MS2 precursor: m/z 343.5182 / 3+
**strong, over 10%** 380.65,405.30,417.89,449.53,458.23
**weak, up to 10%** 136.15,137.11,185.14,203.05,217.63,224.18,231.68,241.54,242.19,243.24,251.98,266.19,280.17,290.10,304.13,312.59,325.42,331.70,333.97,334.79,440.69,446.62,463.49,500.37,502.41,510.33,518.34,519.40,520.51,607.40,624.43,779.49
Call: IK[Label:13C(6)15N(2)]EMNYSK[Label:13C(6)15N(2)] (prob. 0.99)
PTMs: a heavy SILAC label on K2 and a heavy SILAC label on K8; Calculated mass: 1027.5343 Da; Mass error: -1.5 ppm; Bond coverage: 6 of 7; Observed mass: 1027.533 Da
Ion assignments:
136.15	imm Y
137.11	y1-H2O
224.18	y2-H2O
242.19	y2
304.13	b5-H2O^2 or b5-NH3^2
325.42	y5^2
405.30	y3
449.53	y7-H2O^2
458.23	y7^2
510.33	b4
519.40	y4
520.51	y4 M+1
607.40	b5-NH3
624.43	b5
779.49	y6

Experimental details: In terms of species, the sample is from Staphylococcus aureus subsp. aureus str. Newman. Experimental condition: strain: Newman; material: cells; medium: chemically defined medium without methionine; treatment: methionine addition after methionine deprivation; dose: 10 mM methionine. The proteins had been digested by trypsin. Fragments were measured at unit resolution, so match them within 0.5 m/z.